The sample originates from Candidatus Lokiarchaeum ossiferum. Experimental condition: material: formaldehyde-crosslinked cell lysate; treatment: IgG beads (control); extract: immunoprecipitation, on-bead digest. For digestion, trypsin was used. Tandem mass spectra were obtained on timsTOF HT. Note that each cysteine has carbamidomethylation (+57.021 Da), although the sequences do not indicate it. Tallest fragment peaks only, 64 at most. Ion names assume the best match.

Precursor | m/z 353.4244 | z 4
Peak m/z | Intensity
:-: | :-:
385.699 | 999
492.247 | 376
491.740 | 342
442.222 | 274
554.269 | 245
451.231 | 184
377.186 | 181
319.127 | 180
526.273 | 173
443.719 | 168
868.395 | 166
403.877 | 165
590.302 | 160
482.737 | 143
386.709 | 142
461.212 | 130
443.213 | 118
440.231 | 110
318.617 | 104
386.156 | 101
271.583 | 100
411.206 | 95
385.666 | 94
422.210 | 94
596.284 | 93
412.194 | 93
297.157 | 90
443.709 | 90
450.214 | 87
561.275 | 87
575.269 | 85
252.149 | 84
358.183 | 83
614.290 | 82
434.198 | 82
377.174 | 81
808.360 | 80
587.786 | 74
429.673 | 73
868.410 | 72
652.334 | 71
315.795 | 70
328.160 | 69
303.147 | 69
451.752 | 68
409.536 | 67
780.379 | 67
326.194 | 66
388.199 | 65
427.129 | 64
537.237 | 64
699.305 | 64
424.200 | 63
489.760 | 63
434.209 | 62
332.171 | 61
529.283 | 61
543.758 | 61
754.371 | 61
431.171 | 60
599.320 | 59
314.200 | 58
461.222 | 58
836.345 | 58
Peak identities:
451.23 y3 +FER
385.70 y5^2 +YR
443.21 y6^2 +D
491.74 y7^2 +P
328.16 y7^3
403.88 y9^3 +RA
358.18 b3 +SNR
526.27 b5 +AP
554.27 b9^2
434.20 y3-17
590.30 y4-17
377.19 y5-17^2
868.40 y6-17
434.21 y6-18^2
482.74 y7-18^2
411.21 b4-18
412.19 b4-17
596.28 int(YRFE)
808.36 int(PDYRFE)
Suggested sequence: SNRAPDYRFER, very high
Mods: none
Chemical formula: C60H91N21O19
Calculated monoisotopic mass: 1409.6800 Da
Mass error: -8.1 ppm
Bonds covered: 7 of 10
Protein: Glutamyl-tRNA(Gln) amidotransferase subunit E (gatE, A0ABY6HRA0)
Protein positions: 43-53
Taxon: Candidatus Lokiarchaeum
Observed mass: 1409.668 Da
Stretches of unproven order: S1-N2, Y7-R8, E10-R11